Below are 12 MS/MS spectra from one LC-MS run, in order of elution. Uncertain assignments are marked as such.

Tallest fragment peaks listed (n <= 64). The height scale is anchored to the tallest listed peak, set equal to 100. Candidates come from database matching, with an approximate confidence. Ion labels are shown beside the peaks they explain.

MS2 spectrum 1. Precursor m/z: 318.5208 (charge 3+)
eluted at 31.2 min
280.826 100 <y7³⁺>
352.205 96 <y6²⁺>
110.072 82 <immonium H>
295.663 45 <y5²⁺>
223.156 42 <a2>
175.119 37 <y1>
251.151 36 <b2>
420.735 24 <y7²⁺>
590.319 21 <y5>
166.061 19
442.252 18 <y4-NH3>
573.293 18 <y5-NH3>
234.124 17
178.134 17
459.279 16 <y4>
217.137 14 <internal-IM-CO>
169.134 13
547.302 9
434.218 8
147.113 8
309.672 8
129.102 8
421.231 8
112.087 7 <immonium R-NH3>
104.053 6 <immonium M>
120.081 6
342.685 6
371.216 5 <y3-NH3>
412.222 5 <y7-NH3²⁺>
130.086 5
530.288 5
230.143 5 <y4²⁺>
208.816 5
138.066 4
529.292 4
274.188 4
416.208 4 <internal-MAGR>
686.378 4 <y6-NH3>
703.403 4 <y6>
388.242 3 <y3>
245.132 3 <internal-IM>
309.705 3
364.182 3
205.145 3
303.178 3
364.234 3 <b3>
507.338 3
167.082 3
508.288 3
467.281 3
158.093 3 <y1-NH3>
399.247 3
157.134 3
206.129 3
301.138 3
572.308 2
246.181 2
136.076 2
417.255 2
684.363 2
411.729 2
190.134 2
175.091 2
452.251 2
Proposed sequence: LHIMAGRR
Estimated confidence: 99%
Theoretical neutral mass: 952.5389 Da
From protein: Hemopexin (HPX, P02790)

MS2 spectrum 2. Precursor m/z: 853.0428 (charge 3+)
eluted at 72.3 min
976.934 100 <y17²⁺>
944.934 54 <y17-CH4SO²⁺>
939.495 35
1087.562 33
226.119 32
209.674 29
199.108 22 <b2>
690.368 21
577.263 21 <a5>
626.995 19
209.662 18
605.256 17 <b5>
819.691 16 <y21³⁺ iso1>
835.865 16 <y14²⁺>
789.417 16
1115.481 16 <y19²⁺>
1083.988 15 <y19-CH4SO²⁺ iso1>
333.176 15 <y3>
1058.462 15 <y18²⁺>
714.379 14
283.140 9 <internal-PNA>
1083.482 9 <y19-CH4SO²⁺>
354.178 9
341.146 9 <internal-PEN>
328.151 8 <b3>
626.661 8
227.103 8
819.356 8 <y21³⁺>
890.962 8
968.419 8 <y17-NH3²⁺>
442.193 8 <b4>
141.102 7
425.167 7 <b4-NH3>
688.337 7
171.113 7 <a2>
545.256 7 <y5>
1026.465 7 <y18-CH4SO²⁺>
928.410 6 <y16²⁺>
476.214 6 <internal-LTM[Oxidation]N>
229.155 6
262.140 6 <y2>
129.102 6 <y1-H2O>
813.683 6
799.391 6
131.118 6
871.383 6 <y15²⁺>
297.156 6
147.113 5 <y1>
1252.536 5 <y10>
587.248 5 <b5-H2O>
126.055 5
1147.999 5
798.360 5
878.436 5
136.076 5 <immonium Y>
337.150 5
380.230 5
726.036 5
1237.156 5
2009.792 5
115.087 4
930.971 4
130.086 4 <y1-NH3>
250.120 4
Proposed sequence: TPENYPNAGLTM[Oxidation]NYC[Carbamidomethyl]RNPDADK
Estimated confidence: 99%
Theoretical neutral mass: 2556.1009 Da
From protein: Plasminogen (PLG, P00747)

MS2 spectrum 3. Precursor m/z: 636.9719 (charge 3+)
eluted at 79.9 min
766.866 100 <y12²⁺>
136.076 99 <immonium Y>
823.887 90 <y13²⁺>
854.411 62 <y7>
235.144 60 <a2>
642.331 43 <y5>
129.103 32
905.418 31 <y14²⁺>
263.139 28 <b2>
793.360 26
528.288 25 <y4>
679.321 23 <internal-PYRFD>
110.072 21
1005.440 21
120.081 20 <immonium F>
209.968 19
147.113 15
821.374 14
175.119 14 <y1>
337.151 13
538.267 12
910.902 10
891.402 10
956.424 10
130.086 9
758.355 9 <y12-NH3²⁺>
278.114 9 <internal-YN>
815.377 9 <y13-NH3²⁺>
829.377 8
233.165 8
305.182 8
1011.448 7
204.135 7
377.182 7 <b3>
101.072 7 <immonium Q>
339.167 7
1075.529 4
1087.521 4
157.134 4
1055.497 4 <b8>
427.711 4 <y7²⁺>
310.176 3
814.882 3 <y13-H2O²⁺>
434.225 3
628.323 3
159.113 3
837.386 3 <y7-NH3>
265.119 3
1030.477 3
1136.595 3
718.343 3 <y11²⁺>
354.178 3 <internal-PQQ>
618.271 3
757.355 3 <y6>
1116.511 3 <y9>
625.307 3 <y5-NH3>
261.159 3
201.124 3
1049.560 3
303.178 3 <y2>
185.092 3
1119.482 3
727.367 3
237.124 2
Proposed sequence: VYNPYRFDPDNPQQR
Estimated confidence: 99%
Theoretical neutral mass: 1907.8915 Da
From protein: Ultra-long-chain fatty acid omega-hydroxylase (CYP4F22, Q6NT55)

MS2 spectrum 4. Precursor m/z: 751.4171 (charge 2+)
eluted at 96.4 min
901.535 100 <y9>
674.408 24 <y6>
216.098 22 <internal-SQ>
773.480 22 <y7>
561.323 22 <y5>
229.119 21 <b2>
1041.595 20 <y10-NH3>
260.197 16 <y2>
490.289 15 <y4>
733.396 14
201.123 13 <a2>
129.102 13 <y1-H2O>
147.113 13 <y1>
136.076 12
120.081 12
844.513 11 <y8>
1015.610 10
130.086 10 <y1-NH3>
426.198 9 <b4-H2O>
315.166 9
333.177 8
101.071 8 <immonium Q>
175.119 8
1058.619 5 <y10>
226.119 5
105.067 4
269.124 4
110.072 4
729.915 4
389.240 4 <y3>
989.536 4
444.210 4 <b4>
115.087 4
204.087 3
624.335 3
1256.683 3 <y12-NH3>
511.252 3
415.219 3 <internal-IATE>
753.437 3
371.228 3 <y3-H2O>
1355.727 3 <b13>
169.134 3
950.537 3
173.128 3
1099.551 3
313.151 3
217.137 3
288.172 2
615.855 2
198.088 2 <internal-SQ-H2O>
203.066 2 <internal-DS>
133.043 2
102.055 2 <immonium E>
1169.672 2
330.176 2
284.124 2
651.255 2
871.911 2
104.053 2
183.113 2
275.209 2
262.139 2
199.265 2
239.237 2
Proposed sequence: LDSQR[Deamidated]GAVIATELK
Estimated confidence: 99%
Theoretical neutral mass: 1500.8148 Da
From protein: Eukaryotic translation initiation factor 3 subunit D (EIF3D, O15371)

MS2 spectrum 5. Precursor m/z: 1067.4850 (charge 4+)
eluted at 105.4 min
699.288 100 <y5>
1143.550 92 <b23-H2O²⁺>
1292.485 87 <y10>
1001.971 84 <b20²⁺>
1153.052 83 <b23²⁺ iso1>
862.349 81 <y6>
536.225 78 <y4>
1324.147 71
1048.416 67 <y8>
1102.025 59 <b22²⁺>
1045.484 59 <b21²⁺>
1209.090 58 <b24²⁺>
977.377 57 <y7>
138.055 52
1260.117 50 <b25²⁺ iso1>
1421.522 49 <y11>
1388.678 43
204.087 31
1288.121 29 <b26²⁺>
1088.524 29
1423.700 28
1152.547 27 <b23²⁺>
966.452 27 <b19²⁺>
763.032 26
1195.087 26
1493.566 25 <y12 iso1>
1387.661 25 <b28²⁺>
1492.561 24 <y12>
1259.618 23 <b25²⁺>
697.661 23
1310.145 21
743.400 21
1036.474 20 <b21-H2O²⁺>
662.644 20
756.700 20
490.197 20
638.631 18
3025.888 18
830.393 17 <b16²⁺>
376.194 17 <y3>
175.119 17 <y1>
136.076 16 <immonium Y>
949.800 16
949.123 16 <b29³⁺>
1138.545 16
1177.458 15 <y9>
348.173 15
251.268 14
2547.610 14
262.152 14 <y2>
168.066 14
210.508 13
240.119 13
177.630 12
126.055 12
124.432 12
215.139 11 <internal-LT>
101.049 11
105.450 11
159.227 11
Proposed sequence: NNRPSGIPDRFSGSSSGNTASLTITGAQAEDEADYYC[Carbamidomethyl]NSR as its M+1 isotope
Estimated confidence: 90%
Theoretical neutral mass: 4264.8952 Da
From protein: Immunoglobulin lambda variable 3-19 (IGLV3-19, P01714)

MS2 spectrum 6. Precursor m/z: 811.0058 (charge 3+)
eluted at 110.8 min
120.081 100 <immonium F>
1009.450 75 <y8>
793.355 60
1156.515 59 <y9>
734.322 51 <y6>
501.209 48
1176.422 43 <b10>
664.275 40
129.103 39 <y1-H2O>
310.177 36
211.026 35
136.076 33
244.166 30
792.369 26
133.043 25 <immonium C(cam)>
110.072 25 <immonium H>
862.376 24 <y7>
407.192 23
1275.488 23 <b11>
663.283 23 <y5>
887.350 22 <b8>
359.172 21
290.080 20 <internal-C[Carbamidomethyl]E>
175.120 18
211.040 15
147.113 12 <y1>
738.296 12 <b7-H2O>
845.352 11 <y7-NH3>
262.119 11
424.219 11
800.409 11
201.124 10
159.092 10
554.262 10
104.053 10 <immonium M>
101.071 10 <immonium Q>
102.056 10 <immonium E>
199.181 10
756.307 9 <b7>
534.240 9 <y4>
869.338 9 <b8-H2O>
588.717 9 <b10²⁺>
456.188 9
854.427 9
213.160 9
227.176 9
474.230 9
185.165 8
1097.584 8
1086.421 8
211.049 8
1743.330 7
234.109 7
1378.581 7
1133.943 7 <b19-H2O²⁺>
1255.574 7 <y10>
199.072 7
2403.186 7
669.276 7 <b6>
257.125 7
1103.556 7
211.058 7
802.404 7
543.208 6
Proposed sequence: VHGNTC[Carbamidomethyl]SMC[Carbamidomethyl]EVFFQAEEEEK
Estimated confidence: 99%
Theoretical neutral mass: 2429.9926 Da
From protein: Serine protease inhibitor Kazal-type 5 (SPINK5, Q9NQ38)

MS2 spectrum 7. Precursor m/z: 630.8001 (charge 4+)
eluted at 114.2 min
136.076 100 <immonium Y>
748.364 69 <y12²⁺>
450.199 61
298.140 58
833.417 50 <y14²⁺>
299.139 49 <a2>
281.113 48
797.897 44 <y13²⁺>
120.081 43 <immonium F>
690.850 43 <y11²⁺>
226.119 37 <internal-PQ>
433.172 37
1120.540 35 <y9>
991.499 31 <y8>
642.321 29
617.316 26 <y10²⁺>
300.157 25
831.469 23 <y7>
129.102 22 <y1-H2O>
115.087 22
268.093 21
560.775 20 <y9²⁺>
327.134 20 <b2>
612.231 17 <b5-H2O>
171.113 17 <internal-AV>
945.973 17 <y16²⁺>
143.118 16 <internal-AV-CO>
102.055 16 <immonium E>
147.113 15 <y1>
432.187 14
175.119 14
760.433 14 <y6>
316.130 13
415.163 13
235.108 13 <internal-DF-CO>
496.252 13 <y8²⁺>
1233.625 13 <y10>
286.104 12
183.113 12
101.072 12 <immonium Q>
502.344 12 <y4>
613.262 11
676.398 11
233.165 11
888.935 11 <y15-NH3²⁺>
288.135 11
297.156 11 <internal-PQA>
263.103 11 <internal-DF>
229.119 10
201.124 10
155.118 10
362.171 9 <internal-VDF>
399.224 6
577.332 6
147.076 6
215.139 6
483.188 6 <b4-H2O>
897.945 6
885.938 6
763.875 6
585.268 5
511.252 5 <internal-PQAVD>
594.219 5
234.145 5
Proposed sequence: YYSSEPQAVDFLEC[Carbamidomethyl]AEEARKK
Estimated confidence: 99%
Theoretical neutral mass: 2519.1639 Da
From protein: Plasminogen activator inhibitor 2 (SERPINB2, P05120)

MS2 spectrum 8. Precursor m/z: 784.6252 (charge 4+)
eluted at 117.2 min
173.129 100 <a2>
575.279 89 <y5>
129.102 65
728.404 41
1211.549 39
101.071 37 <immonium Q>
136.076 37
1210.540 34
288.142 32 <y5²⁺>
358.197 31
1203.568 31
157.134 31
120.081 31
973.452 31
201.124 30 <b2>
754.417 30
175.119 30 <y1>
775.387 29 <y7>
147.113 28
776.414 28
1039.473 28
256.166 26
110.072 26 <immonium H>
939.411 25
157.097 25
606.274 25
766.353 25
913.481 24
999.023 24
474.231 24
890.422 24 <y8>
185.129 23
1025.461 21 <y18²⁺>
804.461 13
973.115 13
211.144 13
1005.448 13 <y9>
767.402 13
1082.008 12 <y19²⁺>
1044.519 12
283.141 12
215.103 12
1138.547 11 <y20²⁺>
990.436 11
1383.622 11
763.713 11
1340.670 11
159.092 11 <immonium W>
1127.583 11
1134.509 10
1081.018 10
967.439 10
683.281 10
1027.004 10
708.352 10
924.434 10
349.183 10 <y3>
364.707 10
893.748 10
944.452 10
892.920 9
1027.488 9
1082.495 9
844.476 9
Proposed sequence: SLQQSWELLATHENHLNQDDTVPESSR as its M+1 isotope
Estimated confidence: 35%
Runners-up: SLQQ[Deamidated]SWELLATHENHLNQDDTVPESSR - 30%; SLQ[Deamidated]QSWELLATHENHLNQDDTVPESSR - 20%; another sequence or form - 15%
From protein: Periplakin (PPL, O60437)

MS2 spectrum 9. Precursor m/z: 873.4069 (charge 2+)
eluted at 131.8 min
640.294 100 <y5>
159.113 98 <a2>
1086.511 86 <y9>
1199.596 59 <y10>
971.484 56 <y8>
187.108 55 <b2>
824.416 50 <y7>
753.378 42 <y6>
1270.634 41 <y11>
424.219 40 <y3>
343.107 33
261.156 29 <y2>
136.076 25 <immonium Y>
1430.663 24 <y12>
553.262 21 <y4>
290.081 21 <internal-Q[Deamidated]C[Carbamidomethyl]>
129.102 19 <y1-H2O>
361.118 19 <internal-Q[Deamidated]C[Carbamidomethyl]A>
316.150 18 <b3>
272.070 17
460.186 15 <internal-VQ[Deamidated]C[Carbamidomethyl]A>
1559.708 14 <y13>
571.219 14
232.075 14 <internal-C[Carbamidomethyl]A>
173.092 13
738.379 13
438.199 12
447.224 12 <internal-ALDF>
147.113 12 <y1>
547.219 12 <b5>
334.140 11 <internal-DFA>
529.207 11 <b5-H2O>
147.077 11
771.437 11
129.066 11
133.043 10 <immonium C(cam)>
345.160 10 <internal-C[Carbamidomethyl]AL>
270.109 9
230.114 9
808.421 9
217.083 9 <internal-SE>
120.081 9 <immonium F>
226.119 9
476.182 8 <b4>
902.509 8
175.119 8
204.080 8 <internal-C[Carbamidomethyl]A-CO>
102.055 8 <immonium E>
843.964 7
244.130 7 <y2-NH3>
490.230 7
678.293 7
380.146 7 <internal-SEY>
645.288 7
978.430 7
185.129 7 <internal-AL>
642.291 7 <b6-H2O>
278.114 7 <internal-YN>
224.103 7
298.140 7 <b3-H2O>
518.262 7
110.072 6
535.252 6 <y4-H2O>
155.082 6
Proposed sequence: SVQ[Deamidated]C[Carbamidomethyl]ALDFAISEYNK
Estimated confidence: 99%
Theoretical neutral mass: 1744.7978 Da
From protein: Cystatin-D (CST5, P28325)

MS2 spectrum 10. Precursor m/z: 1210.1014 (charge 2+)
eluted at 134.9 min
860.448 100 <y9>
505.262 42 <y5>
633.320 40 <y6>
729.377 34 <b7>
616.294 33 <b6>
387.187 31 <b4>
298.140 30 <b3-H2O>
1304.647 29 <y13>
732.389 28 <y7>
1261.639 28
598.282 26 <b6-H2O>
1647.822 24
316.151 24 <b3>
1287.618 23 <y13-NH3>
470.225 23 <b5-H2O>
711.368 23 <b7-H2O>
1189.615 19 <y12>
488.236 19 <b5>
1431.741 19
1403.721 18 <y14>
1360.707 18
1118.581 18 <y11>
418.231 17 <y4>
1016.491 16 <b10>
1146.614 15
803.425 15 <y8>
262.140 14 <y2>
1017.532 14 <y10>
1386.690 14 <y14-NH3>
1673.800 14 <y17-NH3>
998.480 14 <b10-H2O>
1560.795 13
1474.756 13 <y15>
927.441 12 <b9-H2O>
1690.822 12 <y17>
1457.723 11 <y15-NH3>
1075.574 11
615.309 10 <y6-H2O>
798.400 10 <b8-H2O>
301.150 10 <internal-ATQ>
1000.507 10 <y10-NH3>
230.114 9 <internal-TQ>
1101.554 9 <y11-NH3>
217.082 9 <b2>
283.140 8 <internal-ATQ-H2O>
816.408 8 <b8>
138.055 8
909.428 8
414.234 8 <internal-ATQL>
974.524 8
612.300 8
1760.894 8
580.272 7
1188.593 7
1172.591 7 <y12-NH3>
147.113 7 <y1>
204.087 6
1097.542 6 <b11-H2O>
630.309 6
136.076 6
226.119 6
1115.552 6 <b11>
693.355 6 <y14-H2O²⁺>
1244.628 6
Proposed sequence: DTVATQLSEAVDATR[Deamidated]GAVQSGVDK
Estimated confidence: 99%
Theoretical neutral mass: 2418.1874 Da
From protein: Perilipin-3 (PLIN3, O60664)

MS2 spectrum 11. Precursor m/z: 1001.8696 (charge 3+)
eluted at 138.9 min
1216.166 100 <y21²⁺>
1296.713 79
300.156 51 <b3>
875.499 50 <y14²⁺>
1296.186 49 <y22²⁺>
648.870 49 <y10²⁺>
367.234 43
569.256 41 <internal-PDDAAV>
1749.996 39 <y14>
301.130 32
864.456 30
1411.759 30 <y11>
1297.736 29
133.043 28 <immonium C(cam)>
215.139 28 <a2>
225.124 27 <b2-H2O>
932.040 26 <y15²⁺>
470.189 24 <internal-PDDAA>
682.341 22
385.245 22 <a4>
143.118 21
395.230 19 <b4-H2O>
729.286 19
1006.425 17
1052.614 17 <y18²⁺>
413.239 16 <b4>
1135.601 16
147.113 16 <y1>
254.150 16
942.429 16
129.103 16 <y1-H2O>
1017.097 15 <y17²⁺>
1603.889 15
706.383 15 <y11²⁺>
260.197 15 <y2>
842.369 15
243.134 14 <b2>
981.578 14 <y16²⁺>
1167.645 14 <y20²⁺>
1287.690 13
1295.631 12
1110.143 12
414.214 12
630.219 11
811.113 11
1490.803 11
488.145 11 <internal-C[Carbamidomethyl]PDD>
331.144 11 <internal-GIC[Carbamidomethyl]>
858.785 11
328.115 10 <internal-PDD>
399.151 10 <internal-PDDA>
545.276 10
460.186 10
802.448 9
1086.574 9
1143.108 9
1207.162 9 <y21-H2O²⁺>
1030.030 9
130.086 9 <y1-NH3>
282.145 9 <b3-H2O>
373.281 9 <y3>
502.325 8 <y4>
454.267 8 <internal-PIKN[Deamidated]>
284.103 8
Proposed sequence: ELGIC[Carbamidomethyl]PDDAAVIPIKN[Deamidated]NRFYTIEILK
Estimated confidence: 90%
Runners-up: ELGIC[Carbamidomethyl]PDDAAVIPIKNN[Deamidated]RFYTIEILK - 10%
Localization is not certain.
Theoretical neutral mass: 3002.5787 Da
From protein: Prolactin-inducible protein (PIP, P12273)

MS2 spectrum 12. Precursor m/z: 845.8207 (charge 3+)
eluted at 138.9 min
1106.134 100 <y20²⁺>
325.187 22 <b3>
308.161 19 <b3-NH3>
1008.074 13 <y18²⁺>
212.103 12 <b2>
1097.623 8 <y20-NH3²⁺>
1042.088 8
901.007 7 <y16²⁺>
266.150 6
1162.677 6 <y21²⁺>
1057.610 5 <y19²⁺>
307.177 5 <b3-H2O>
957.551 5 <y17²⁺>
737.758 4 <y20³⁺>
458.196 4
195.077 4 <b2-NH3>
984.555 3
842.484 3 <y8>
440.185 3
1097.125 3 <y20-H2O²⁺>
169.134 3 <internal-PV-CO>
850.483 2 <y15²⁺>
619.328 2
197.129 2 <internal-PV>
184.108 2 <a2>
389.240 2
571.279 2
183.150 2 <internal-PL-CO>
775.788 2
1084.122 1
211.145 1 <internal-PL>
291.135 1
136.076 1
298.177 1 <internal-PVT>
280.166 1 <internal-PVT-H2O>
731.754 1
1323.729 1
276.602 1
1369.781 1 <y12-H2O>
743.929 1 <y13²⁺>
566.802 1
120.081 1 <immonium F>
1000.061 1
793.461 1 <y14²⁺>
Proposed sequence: NPLPVTLTNVVFRLEGSGLQRPK
Estimated confidence: 90%
Theoretical neutral mass: 2534.4333 Da
From protein: Protein-glutamine gamma-glutamyltransferase K (TGM1, P22735)

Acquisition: The biological material was derived from Homo sapiens. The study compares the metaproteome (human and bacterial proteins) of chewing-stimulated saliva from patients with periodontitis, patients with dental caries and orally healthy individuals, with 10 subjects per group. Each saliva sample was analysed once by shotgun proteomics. Experimental condition: material: stimulated saliva; extract: LysC and trypsin digest; method: nano-LC C18 reversed phase, Q Exactive HF, top12 DDA HCD. Protein cleavage by trypsin. MS/MS fragmentation: HCD.